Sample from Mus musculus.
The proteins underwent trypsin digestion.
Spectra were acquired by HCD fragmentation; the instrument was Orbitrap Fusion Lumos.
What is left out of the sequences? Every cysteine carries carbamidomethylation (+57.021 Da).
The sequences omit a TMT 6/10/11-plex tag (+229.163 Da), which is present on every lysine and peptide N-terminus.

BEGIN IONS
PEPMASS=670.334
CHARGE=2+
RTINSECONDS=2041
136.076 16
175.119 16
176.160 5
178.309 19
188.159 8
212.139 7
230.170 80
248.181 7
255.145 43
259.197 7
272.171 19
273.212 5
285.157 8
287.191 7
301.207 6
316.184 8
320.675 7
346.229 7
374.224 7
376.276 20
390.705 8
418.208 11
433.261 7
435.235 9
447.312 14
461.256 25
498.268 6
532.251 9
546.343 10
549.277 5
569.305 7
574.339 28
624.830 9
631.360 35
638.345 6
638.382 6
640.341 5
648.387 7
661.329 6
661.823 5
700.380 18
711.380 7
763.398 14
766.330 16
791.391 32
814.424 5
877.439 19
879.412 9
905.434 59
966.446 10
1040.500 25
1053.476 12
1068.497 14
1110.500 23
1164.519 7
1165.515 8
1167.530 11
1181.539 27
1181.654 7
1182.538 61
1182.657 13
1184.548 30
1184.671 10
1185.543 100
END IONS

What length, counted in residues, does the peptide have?
10 amino acid residues.

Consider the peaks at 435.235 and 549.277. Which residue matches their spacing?
The match is asparagine (N): gap 114.042, residue mass 114.043.

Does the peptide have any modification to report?
None.

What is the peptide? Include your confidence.
GSSLGCNYPR
Confidence in the match: almost certain
Could also be: none close

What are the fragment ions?
imm. Y (136.076), y(1) (175.119), tag ion (230.170), y(2)-NH3 (255.145), a(1) (259.197), y(2) (272.171), b(1) (287.191), a(2) (346.229), b(2) (374.224), y(3)-NH3 (418.208), a(3) (433.261), y(3) (435.235), b(3) (461.256), y(4)-NH3 (532.251), a(4) (546.343), y(4) (549.277), b(4) (574.339), b(5) (631.360), p-H2O²⁺ (661.329), p-NH3²⁺ (661.823), a(6) (763.398), y(6) (766.330), b(6) (791.391), a(7) (877.439), y(7) (879.412), b(7) (905.434), y(8) (966.446), a(8) (1040.500), y(9) (1053.476), b(8) (1068.497)

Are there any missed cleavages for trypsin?
The peptide contains none.

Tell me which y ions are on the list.
y1, y2, y3, y4, y6, y7, y8 and y9.

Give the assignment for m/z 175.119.
m/z 175.119, ion y(1), the last residue (R), charge 1+.

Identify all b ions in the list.
b1, b2, b3, b4, b5, b6, b7 and b8.